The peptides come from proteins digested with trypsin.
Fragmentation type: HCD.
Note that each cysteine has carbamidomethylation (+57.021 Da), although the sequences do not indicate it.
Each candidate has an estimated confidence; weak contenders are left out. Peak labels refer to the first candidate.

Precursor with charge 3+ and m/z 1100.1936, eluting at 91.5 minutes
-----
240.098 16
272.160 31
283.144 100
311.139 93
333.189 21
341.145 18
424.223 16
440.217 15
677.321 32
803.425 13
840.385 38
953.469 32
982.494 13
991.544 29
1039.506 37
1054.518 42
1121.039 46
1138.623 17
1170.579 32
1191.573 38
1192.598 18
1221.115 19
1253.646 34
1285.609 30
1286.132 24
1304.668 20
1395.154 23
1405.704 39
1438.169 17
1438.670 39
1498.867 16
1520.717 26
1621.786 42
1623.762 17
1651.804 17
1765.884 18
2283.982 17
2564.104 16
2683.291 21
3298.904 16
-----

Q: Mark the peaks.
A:
- a2, 283.144
- b2, 311.139
- y3, 333.189
- b3, 424.223
- y6, 677.321
- y7, 840.385
- y8, 953.469
- y17^2, 982.494
- y18^2, 1039.506
- y9, 1054.518
- y19^2, 1121.039
- y20^2, 1170.579
- y10, 1191.573
- y21^2, 1221.115
- y22^2, 1285.609
- y11, 1304.668
- y12, 1405.704
- y25^2, 1438.169
- y25^2 isotope, 1438.670
- y13, 1520.717
- y14, 1621.786
- y23-H2O, 2683.291

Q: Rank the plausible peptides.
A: YFISSMETVYNQTITDTLHTIYNTESAR [0.99]

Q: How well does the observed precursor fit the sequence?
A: Since the calculated m/z is 1100.1906, the error works out to +2.7 ppm.

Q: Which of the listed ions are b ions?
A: b2 and b3.

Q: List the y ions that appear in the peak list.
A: y3, y6, y7, y8, y9, y10, y11, y12, y13, y14, y17, y18, y19, y20, y21, y22 and y25.

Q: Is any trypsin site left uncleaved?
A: No site was missed.